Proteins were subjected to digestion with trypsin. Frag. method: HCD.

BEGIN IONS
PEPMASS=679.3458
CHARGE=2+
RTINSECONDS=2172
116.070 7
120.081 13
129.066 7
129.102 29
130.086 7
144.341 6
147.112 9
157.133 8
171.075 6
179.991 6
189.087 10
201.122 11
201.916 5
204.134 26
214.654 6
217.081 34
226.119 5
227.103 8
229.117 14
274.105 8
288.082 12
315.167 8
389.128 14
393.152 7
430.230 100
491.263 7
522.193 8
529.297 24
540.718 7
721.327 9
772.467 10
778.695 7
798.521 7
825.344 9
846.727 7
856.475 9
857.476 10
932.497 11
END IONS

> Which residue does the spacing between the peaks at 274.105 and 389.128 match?
That is a gap of 115.023, so it matches aspartate (D) (residue mass 115.027).

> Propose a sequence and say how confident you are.
TDGDIDIVVPEGK
How sure: 0.99

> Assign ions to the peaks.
{"y4": 430.230, "b2": 217.081, "y1-H2O": 129.102, "y2": 204.134, "y5": 529.297, "b4": 389.128, "internal-DI": 229.117, "internal-DGD": 288.082, "internal-DI-CO": 201.122, "a2": 189.087, "y8 iso1": 857.476, "y8": 856.475, "y1": 147.112, "internal-PE": 227.103, "b3": 274.105, "y3-H2O": 315.167, "y1-NH3": 130.086}

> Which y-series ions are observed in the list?
y1, y2, y4, y5 and y8.

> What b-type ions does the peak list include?
b2, b3 and b4.